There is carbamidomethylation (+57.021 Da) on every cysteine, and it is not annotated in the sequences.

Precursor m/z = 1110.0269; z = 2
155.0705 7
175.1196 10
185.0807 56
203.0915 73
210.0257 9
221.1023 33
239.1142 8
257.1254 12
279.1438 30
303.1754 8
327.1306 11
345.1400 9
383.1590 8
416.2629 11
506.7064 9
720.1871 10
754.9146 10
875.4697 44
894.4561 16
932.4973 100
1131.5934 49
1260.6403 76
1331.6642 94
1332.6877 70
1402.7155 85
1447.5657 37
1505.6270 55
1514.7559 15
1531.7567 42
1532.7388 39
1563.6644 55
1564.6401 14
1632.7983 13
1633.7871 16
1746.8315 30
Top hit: TDQQNTEAAEAQGPQFSLQR 99%
Chemical formula: C91H143N29O36
Share of listed intensity explained: 51%
Bonds covered: 13 of 19
Measured neutral mass: 2218.039 Da
Annotation: 175.1196 [y1]; 257.1254 [int(QQ)]; 303.1754 [y2]; 327.1306 [b3-H2O]; 345.1400 [b3]; 416.2629 [y3]; 875.4697 [y7]; 932.4973 [y8]; 1131.5934 [y10]; 1260.6403 [y11]; 1331.6642 [y12]; 1402.7155 [y13]; 1531.7567 [y14]; 1632.7983 [y15]; 1746.8315 [y16]

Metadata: Digestion protease: trypsin. MS2 spectra: HCD, acquired on Q Exactive HF.